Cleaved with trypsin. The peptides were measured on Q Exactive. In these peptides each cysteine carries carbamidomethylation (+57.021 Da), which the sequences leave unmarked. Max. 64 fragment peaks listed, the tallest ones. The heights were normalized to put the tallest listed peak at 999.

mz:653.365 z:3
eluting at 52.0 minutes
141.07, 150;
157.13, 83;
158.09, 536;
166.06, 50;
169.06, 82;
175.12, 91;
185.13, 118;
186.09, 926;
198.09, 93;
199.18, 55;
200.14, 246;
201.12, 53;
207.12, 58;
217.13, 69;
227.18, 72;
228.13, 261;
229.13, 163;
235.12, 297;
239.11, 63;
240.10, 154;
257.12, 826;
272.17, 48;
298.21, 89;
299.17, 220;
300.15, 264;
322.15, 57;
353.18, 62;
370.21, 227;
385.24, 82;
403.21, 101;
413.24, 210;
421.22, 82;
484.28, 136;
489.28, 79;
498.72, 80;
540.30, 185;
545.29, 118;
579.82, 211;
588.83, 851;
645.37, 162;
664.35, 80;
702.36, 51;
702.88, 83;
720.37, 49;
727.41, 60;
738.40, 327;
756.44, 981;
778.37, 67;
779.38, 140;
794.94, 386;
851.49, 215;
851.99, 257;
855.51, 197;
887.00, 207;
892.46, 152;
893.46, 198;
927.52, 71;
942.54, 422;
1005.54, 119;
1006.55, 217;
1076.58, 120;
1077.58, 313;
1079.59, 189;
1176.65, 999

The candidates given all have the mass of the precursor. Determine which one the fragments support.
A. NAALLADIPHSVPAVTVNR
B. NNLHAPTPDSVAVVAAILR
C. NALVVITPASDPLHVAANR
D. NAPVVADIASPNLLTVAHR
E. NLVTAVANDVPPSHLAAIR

The answer is NAALLADIPHSVPAVTVNR, option A. Matched b and y ions: 18 for A, 3 for B, 7 for C, 5 for D and 4 for E.

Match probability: 99%
Matched peaks: {"internal-AL-28": 157.13, "a2": 158.09, "b2-17": 169.06, "y1": 175.12, "internal-AL": 185.13, "b2": 186.09, "internal-LL-28": 199.18, "internal-VT": 201.12, "internal-PH-28": 207.12, "internal-LL": 227.18, "a3": 229.13, "internal-PH": 235.12, "b3-18": 239.11, "b3-17": 240.10, "b3": 257.12, "internal-ALL": 298.21, "internal-LAD": 300.15, "internal-PHS": 322.15, "b4-17": 353.18, "b4": 370.21, "internal-LLAD": 413.24, "internal-PHSV": 421.22, "y4": 489.28, "y10^2": 540.30, "y11-18^2": 579.82, "y11^2": 588.83, "y12^2": 645.37, "y13^2": 702.88, "y14^2": 738.40, "y7": 756.44, "y15^2": 794.94, "y16^2": 851.49, "y16^2+i": 851.99, "y8": 855.51, "y17^2": 887.00, "y9": 942.54, "y10": 1079.59, "y11": 1176.65}